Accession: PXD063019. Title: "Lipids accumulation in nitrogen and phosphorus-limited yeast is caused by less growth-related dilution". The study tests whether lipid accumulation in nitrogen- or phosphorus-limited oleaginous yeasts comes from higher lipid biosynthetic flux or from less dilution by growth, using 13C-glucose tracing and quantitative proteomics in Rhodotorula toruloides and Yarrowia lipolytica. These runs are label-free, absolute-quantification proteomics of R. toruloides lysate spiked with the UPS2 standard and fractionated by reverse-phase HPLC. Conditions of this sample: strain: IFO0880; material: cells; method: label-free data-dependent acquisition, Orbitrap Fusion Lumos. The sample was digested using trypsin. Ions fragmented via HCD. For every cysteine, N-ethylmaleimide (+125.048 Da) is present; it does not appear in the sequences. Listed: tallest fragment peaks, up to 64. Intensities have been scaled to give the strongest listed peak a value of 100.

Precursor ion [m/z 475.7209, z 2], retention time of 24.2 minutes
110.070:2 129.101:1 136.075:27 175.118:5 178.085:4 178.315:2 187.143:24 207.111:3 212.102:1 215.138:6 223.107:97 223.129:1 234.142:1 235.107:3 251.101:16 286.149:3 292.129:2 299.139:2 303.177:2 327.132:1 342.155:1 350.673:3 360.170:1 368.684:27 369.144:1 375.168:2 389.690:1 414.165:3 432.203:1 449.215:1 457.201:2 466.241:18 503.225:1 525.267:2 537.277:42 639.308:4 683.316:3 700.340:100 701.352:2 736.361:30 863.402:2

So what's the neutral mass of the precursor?
M = (m/z − 1.00728) × 2 = 949.427 Da.

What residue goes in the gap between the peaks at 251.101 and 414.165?
Observed 163.064, residue mass 163.063, matched to tyrosine (Y).

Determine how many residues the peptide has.
7 residues in total.

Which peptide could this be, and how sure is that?
- SYYAYQR - 99%

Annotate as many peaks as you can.
y5 = 700.340; a2 = 223.107; y4 = 537.277; immonium Y = 136.075; y3 = 466.241; b2 = 251.101; y1 = 175.118; internal YA-CO = 207.111; b3 = 414.165; internal YA = 235.107; y5-NH3 = 683.316; y5++ = 350.673; y2-NH3 = 286.149; y2 = 303.177; y6 = 863.402; internal YQ = 292.129; internal YY-CO = 299.139; y3-NH3 = 449.215; y6++ = 432.203; internal YY = 327.132